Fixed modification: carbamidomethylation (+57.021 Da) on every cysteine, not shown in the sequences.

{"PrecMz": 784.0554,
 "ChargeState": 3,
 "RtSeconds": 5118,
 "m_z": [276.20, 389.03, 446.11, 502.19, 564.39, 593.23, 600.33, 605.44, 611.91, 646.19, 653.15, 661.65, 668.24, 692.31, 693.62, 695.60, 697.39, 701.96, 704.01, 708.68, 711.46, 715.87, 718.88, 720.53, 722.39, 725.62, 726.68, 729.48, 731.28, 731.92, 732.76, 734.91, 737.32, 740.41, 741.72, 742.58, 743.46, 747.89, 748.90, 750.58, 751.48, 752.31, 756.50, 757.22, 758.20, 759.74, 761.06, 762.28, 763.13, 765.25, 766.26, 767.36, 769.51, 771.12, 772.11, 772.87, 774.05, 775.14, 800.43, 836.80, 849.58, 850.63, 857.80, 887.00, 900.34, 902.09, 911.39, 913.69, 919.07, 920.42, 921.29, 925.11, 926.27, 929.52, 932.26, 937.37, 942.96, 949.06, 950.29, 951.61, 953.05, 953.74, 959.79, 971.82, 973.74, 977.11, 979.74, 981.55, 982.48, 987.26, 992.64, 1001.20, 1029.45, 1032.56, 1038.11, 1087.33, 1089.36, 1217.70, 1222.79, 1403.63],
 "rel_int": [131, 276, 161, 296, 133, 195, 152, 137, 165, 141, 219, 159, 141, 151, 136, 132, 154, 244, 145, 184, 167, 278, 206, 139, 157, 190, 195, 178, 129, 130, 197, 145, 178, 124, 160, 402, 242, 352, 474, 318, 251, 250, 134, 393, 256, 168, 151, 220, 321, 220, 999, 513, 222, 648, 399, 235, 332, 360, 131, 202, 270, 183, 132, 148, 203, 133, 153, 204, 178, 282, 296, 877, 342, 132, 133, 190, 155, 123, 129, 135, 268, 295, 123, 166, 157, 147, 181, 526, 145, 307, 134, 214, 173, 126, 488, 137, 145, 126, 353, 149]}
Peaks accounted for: y2 +TR (276.20), y4 +GI (446.11), y5 +F (593.23), y7 +QQ (849.58), y8 +A (920.42), y17 2+ (925.11), b4 (502.19), b8 (900.34), b13 2+ (715.87), b17 2+ (953.05), b14-H2O 2+ (742.58), b3 or y3 (389.03), y18 2+ or b18 2+ (981.55), y19 2+ or b19 2+ (1038.11), y7 M+1 (850.63)
Suggested sequence: DCLLPMGLTSENVAQQFGITR, 0.99
Molecular formula: C100H164N28O33S2
Theoretical neutral mass: 2349.1457 Da
Error: -0.6 ppm
Bonds covered: 7 of 20
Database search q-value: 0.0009
Measured neutral mass: 2349.144 Da
Order not shown by the fragments: D1-L4, P5-L8, T9-V13, G18-I19, T20-R21

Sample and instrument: Proteolysis: trypsin. MS2 fragmentation method: CID. MS2 resolution: low (0.5 m/z tolerance).